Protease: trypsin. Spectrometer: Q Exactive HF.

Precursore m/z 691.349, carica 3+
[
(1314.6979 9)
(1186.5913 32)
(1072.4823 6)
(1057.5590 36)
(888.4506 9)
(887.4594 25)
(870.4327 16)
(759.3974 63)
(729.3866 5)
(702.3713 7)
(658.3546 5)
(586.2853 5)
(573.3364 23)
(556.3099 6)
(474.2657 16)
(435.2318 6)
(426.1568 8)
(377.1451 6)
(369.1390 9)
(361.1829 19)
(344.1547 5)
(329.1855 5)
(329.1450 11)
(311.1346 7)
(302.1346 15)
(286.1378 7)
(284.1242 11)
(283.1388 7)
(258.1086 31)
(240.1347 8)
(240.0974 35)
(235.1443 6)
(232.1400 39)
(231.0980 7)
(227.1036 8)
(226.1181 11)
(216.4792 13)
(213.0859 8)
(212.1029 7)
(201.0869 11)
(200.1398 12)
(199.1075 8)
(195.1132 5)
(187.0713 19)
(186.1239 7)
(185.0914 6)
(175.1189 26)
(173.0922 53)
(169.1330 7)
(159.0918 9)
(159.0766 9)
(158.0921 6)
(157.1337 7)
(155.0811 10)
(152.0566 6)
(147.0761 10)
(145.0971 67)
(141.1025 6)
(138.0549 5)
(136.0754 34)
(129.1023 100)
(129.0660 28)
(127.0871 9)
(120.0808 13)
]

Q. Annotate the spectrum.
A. 145.0971 a2, 155.0811 b2-H2O, 158.0921 y1-NH3, 159.0766 internal AD-CO, 173.0922 b2, 175.1189 y1, 187.0713 internal AD, 200.1398 internal AK, 201.0869 internal AE, 232.1400 y2, 240.0974 internal EQ-H2O, 258.1086 internal EQ, 284.1242 b3-H2O, 286.1378 internal GEV, 302.1346 b3, 311.1346 internal AEQ-H2O, 329.1450 internal AEQ, 344.1547 y3-NH3, 361.1829 y3, 435.2318 y8-H2O 2+, 474.2657 y4, 556.3099 y5-NH3, 573.3364 y5, 702.3713 y6, 759.3974 y7, 870.4327 y8-NH3, 887.4594 y8, 1057.5590 y10, 1072.4823 b11, 1186.5913 y11, 1314.6979 y12

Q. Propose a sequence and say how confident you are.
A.
- TAEQADAAKEGLQGEVIEGR (0.99)

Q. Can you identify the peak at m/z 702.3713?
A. The peak at m/z 702.3713 belongs to y6, i.e. the last 6 residues (EVIEGR), charge 1+.

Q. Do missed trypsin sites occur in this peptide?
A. Cleavage was missed after K9, for a total of 1.

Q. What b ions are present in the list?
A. b2, b3 and b11.

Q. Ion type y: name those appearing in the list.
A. y1, y2, y3, y4, y5, y6, y7, y8, y10, y11 and y12.